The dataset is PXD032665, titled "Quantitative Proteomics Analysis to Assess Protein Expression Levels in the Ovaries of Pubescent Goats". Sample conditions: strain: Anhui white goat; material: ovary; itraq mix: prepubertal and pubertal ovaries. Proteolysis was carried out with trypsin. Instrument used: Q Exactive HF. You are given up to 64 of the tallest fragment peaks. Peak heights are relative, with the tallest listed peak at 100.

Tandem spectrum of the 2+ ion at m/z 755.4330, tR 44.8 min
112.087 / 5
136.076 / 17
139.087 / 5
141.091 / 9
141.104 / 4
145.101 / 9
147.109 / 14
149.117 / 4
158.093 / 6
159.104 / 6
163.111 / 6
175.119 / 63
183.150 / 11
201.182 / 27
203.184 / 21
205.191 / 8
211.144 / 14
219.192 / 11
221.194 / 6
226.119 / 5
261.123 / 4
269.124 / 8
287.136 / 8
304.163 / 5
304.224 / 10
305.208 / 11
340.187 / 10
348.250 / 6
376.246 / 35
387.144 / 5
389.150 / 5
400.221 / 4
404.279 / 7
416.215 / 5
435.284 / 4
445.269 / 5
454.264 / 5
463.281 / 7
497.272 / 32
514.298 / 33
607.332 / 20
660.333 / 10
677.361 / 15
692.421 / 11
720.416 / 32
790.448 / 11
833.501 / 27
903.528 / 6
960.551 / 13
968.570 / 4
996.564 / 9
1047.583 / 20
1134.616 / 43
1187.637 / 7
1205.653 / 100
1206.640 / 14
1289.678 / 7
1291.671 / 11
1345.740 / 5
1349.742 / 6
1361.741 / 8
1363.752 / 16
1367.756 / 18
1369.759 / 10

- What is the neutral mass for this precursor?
  It comes to 1508.851 Da, via (m/z − 1.00728) × 2.

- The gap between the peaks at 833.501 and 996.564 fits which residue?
  A residue mass of 163.063, that of tyrosine (Y), matches the observed gap of 163.063.

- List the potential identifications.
  #1 (+304.21)-ASSGLLYPLER [almost certain]

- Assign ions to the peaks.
  immonium R-NH3 = 112.087; immonium Y = 136.076; y1-NH3 = 158.093; y1 = 175.119; internal PL-CO = 183.150; internal PL = 211.144; internal YP = 261.123; y2-NH3 = 287.136; y2 = 304.163; internal PLE = 340.187; a1 = 348.250; b1 = 376.246; y3-NH3 = 400.221; a2 = 435.284; b2-H2O = 445.269; b2 = 463.281; y4-NH3 = 497.272; y4 = 514.298; b4 = 607.332; y5-NH3 = 660.333; y5 = 677.361; a5 = 692.421; b5 = 720.416; y6 = 790.448; b6 = 833.501; y7 = 903.528; y8 = 960.551; a7 = 968.570; b7 = 996.564; y9 = 1047.583; y10 = 1134.616